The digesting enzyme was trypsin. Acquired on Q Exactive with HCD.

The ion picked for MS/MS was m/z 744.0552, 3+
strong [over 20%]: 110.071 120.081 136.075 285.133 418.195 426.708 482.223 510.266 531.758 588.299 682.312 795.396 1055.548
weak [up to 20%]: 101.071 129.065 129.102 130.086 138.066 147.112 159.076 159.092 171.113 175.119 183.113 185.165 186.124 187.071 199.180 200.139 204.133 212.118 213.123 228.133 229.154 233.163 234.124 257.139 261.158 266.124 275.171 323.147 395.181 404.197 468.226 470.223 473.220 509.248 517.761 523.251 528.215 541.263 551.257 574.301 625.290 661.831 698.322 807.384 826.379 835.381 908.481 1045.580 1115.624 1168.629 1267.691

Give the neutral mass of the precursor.
Mass (neutral) 2229.144 Da, computed as (m/z − 1.00728) × 3.

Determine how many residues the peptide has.
19 residues long.

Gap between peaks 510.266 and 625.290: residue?
Here the gap is 115.024, a match for aspartate (D) with its residue mass of 115.027.

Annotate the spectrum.
175.119 y1, 510.266 y4, 625.290 y5, 682.312 y6, 795.396 y7, 908.481 y8, 1055.548 y9, 1168.629 y10, 1267.691 y11, 285.133 b2, 528.215 b4, 698.322 b6, 835.381 b7, 418.195 b7^2+, 482.223 b8^2+, 531.758 b9^2+, 588.299 b10^2+, 661.831 b11^2+, 395.181 b3-H2O, 473.220 b8-H2O^2+, 257.139 a2, 807.384 a7, 171.113 int LG, 200.139 int QV-CO, 228.133 int QV, 233.163 int LF-CO, 261.158 int LF, 266.124 int HQ, 323.147 int GHQ, 101.071 imm(Q), 110.071 imm(H), 120.081 imm(F), 136.075 imm(Y)

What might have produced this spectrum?
HFQDLGHQVLFLIGDYTAR, firm, 99%

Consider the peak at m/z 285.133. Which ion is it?
m/z 285.133: b2, the first 2 residues (HF), charge 1+.

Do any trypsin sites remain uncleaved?
Missed sites: 0.

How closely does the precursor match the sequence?
We calculate m/z 744.0516, so the error is +4.8 ppm.